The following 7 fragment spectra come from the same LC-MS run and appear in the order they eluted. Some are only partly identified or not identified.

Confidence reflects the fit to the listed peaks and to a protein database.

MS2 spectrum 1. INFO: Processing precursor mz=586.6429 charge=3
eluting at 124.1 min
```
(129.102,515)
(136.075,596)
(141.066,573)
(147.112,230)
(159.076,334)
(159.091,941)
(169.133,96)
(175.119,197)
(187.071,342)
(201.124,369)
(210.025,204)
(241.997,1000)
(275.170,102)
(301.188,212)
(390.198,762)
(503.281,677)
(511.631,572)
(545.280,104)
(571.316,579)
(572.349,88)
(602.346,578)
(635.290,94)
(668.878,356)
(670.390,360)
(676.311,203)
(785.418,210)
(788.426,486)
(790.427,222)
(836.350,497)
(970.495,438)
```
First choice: TRAELVDGQWVIN(+0.98)GAK
Confidence in the match: very strong
Other contenders: none
Assigned peaks:
```
(129.102,515) "y1-H2O"
(136.075,596) "?"
(141.066,573) "?"
(147.112,230) "y1"
(159.076,334) "?"
(159.091,941) "imm. W"
(169.133,96) "?"
(175.119,197) "?"
(187.071,342) "?"
(201.124,369) "y2-NH3"
(210.025,204) "?"
(241.997,1000) "?"
(275.170,102) "y3"
(301.188,212) "?"
(390.198,762) "y4"
(503.281,677) "y5"
(511.631,572) "?"
(545.280,104) "?"
(571.316,579) "b5"
(572.349,88) "?"
(602.346,578) "y6"
(635.290,94) "?"
(668.878,356) "?"
(670.390,360) "b6"
(676.311,203) "?"
(785.418,210) "b7"
(788.426,486) "y7"
(790.427,222) "?"
(836.350,497) "?"
(970.495,438) "b9"
```

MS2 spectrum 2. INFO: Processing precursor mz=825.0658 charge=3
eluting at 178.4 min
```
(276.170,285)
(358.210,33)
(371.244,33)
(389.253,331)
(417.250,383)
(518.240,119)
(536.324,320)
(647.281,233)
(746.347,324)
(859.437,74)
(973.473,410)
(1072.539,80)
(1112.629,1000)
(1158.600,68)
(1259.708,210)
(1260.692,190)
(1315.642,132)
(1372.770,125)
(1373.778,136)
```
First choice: WVEC(+57.02)VQTLAAN(+0.98)GAVNLVEC(+57.02)GPGK
Confidence in the match: strong
Other contenders: none
Assigned peaks:
```
(276.170,285) "?"
(358.210,33) "y4"
(371.244,33) "?"
(389.253,331) "?"
(417.250,383) "?"
(518.240,119) "y5"
(536.324,320) "?"
(647.281,233) "y6"
(746.347,324) "y7"
(859.437,74) "y8"
(973.473,410) "y9"
(1072.539,80) "y10"
(1112.629,1000) "?"
(1158.600,68) "?"
(1259.708,210) "?"
(1260.692,190) "?"
(1315.642,132) "y13"
(1372.770,125) "?"
(1373.778,136) "?"
```

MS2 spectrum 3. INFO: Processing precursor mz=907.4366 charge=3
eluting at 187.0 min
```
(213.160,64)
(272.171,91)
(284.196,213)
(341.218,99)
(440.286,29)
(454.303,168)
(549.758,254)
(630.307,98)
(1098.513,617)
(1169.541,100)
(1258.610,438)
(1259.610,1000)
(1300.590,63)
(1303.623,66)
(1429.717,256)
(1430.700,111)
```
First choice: SIAFSGEEGPATVGVM(+15.99)APGEYEFGTAK as its M+2 isotope
Confidence in the match: weak
Other contenders: none
Assigned peaks:
```
(213.160,64) "?"
(272.171,91) "?"
(284.196,213) "?"
(341.218,99) "?"
(440.286,29) "?"
(454.303,168) "?"
(549.758,254) "y10^2+"
(630.307,98) "?"
(1098.513,617) "y10"
(1169.541,100) "y11"
(1258.610,438) "?"
(1259.610,1000) "?"
(1300.590,63) "?"
(1303.623,66) "b14"
(1429.717,256) "?"
(1430.700,111) "?"
```

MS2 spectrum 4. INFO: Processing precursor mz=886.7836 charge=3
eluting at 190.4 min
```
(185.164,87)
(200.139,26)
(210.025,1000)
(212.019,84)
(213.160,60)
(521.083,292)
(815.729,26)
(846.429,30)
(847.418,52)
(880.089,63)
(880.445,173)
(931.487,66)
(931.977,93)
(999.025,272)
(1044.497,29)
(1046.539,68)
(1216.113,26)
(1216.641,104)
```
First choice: VLIQDHIDHC(+57.02)LEHTVEALATGER as its M+2 isotope
Confidence in the match: weak
Other contenders: none
Assigned peaks:
```
(185.164,87) "a2"
(200.139,26) "?"
(210.025,1000) "?"
(212.019,84) "?"
(213.160,60) "b2"
(521.083,292) "?"
(815.729,26) "?"
(846.429,30) "y8"
(847.418,52) "b14-H2O^2+"
(880.089,63) "?"
(880.445,173) "precursor-NH3^3+"
(931.487,66) "?"
(931.977,93) "?"
(999.025,272) "?"
(1044.497,29) "y18^2+"
(1046.539,68) "y10"
(1216.113,26) "?"
(1216.641,104) "?"
```

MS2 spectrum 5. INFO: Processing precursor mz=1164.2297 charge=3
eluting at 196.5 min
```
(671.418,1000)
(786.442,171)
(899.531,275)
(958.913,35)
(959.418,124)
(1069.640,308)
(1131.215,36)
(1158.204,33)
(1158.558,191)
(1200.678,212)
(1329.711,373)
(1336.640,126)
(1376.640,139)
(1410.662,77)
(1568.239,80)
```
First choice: VKQGSGNFGYNAATGEYGDMIEMGILDPAKVTR as its M+1 isotope
Confidence in the match: moderate
Other contenders: VKQGSGNFGYN(+0.98)AATGEYGDMIEMGILDPAKVTR, very weak; VKQGSGN(+0.98)FGYNAATGEYGDMIEMGILDPAKVTR, very weak
The extra dalton could be deamidation or an isotope peak.
Assigned peaks under the best match:
```
(671.418,1000) "y6"
(786.442,171) "y7"
(899.531,275) "y8"
(958.913,35) "b19^2+"
(959.418,124) "b19^2+ isotope"
(1069.640,308) "y10"
(1131.215,36) "?"
(1158.204,33) "precursor-NH3^3+"
(1158.558,191) "?"
(1200.678,212) "y11"
(1329.711,373) "y12"
(1336.640,126) "y25^2+"
(1376.640,139) "?"
(1410.662,77) "?"
(1568.239,80) "?"
```

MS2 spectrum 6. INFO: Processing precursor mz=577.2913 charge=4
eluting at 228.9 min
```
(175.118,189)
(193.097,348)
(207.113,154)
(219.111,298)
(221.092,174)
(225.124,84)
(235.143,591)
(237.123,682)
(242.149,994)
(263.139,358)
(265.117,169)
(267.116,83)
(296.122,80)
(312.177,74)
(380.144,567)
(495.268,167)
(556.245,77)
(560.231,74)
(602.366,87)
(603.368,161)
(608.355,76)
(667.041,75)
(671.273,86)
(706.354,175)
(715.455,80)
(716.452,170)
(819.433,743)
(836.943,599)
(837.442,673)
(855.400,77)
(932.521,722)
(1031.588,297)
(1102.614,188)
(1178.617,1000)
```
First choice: TYDPTYGYELAVIIQDGMKK as its M+1 isotope
Confidence in the match: strong
Other contenders: none
Assigned peaks:
```
(175.118,189) "?"
(193.097,348) "?"
(207.113,154) "?"
(219.111,298) "?"
(221.092,174) "?"
(225.124,84) "?"
(235.143,591) "?"
(237.123,682) "a2"
(242.149,994) "?"
(263.139,358) "?"
(265.117,169) "b2"
(267.116,83) "?"
(296.122,80) "?"
(312.177,74) "?"
(380.144,567) "b3"
(495.268,167) "?"
(556.245,77) "?"
(560.231,74) "b5-H2O"
(602.366,87) "?"
(603.368,161) "?"
(608.355,76) "y11^2+"
(667.041,75) "?"
(671.273,86) "?"
(706.354,175) "y6"
(715.455,80) "?"
(716.452,170) "?"
(819.433,743) "y7"
(836.943,599) "?"
(837.442,673) "?"
(855.400,77) "?"
(932.521,722) "y8"
(1031.588,297) "y9"
(1102.614,188) "y10"
(1178.617,1000) "?"
```

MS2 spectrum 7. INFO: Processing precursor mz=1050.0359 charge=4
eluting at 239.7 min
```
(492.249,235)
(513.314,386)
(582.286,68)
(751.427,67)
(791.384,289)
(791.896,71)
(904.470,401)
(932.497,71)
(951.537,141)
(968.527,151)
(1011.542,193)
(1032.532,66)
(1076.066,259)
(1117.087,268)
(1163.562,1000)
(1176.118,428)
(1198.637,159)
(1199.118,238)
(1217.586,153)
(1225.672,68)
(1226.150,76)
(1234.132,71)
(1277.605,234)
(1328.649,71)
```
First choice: VLVC(+57.02)DPLRQAAEGGDYVSLETILQQC(+57.02)DVISLHTPLQR as its M+3 isotope
Confidence in the match: strong
Other contenders: VLVC(+57.02)DPLRQ(+0.98)AAEGGDYVSLETILQQC(+57.02)DVISLHTPLQR as its M+2 isotope, very weak
The extra dalton could be deamidation or an isotope peak.
Assigned peaks under the best match:
```
(492.249,235) "?"
(513.314,386) "y4"
(582.286,68) "?"
(751.427,67) "y6"
(791.384,289) "b15^2+"
(791.896,71) "?"
(904.470,401) "y15^2+"
(932.497,71) "?"
(951.537,141) "y8"
(968.527,151) "?"
(1011.542,193) "y17^2+"
(1032.532,66) "?"
(1076.066,259) "y18^2+"
(1117.087,268) "?"
(1163.562,1000) "?"
(1176.118,428) "y20^2+"
(1198.637,159) "?"
(1199.118,238) "?"
(1217.586,153) "?"
(1225.672,68) "y21^2+"
(1226.150,76) "?"
(1234.132,71) "?"
(1277.605,234) "?"
(1328.649,71) "?"
```

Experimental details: Organism: Pseudomonas putida KT2440. Conditions of this sample: strain: PaW85 (KT2440 isogenic); material: whole cells; genotype: rluA deletion; medium: M9 glucose + casamino acids; time: mid-log phase. The sample was digested using trypsin. The mass spectrometer was LTQ Orbitrap XL.